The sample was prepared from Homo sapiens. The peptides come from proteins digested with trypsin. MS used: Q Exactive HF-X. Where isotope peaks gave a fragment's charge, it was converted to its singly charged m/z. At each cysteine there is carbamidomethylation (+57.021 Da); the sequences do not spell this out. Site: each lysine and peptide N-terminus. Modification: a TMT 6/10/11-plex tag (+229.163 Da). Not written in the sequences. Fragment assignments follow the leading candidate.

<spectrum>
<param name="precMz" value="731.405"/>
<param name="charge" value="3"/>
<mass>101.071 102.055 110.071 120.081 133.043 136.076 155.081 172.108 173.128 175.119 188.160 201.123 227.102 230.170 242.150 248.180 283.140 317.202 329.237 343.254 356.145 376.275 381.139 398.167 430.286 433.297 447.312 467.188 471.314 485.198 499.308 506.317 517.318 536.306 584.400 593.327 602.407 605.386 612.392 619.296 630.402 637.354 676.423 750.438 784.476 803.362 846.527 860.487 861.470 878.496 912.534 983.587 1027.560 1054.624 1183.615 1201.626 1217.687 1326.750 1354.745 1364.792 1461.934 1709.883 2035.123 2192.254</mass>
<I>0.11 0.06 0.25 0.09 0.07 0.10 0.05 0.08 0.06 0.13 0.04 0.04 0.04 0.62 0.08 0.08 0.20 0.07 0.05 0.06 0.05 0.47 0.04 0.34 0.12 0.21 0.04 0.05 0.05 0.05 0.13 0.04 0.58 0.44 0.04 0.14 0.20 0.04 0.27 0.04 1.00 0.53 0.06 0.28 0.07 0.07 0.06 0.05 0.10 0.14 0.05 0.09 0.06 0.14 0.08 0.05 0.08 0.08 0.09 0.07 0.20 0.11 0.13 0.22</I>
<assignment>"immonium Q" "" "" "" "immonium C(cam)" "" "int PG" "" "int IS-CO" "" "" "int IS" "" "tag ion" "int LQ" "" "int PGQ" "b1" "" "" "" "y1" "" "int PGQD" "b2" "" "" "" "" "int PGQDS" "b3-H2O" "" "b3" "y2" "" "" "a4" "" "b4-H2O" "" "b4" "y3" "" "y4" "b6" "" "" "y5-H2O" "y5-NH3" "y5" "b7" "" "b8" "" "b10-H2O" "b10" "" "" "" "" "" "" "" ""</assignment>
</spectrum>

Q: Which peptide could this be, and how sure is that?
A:
- SISIPGQDSSLQLTCK	99%

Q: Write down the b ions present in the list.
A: b1, b2, b3, b4, b6, b7, b8 and b10.